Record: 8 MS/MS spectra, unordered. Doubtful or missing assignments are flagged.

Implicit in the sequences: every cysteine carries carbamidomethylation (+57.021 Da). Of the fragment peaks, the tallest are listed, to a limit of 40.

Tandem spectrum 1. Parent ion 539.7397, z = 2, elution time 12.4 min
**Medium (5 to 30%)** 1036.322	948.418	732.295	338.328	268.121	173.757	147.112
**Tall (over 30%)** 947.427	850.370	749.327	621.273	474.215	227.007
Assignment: MPTQSEEEK (0.99)
Error: +0.0 ppm
Peak identities: 147.11 is y1, 474.22 is y8^2, 621.27 is y5, 732.30 is y6-17, 749.33 is y6, 850.37 is y7, 947.43 is y8

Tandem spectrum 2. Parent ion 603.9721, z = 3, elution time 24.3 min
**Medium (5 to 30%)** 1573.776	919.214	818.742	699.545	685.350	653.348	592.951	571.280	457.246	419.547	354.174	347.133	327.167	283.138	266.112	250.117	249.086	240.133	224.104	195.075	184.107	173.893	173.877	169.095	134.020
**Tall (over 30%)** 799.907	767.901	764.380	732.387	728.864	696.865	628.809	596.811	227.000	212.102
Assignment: NPAASIPM(ox)RPSSQPGQR (0.90)
Error: -0.4 ppm
Peak identities: 169.10 is int PA, 184.11 is a2, 195.08 is b2-17, 212.10 is b2, 240.13 is int PAA, 266.11 is b3-17, 283.14 is b3, 327.17 is int PAAS, 354.17 is b4, 457.25 is y4, 571.28 is y10-18^2, 596.81 is y11-64^2, 628.81 is y11^2, 653.35 is y12-64^2, 685.35 is y12^2, 696.87 is y13-64^2, 728.86 is y13^2, 732.39 is y14-64^2, 764.38 is y14^2, 767.90 is y15-64^2, 799.91 is y15^2

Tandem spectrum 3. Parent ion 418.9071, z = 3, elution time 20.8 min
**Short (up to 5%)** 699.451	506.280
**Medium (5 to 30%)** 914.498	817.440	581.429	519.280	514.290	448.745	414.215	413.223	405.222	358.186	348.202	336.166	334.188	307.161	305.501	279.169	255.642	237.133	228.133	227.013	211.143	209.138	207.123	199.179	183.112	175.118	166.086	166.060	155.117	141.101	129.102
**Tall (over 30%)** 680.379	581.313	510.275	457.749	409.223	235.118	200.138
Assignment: unknown

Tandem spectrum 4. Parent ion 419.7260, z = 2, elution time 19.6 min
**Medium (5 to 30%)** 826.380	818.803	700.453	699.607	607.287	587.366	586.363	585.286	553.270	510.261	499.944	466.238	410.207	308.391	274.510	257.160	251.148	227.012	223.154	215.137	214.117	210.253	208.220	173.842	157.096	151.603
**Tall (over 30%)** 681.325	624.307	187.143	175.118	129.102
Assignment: none found

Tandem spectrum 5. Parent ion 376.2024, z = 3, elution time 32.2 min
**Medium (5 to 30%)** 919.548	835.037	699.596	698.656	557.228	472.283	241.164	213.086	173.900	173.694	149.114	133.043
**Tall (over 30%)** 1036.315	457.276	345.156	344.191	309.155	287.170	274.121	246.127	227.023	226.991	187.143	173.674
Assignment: no peptide assigned

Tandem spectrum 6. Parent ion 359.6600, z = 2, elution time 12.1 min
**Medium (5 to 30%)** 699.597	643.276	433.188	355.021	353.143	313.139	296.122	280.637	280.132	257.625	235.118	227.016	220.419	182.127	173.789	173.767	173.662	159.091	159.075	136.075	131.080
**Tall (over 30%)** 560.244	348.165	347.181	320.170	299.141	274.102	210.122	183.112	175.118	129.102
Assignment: unassigned

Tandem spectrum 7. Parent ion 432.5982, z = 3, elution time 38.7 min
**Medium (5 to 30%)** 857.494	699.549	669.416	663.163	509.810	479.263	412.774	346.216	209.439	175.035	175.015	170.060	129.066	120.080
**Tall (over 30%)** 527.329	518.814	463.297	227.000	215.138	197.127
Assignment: not identified

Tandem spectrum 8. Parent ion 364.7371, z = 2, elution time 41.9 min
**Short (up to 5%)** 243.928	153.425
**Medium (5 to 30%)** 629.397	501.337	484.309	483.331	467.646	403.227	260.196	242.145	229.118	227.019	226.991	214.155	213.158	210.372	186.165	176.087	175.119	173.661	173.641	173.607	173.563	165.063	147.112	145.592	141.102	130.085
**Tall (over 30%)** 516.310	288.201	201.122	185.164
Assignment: no confident match

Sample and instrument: In terms of species, the sample is from Homo sapiens. The digestion used trypsin. How were the spectra acquired? On Orbitrap Exploris 480, using HCD.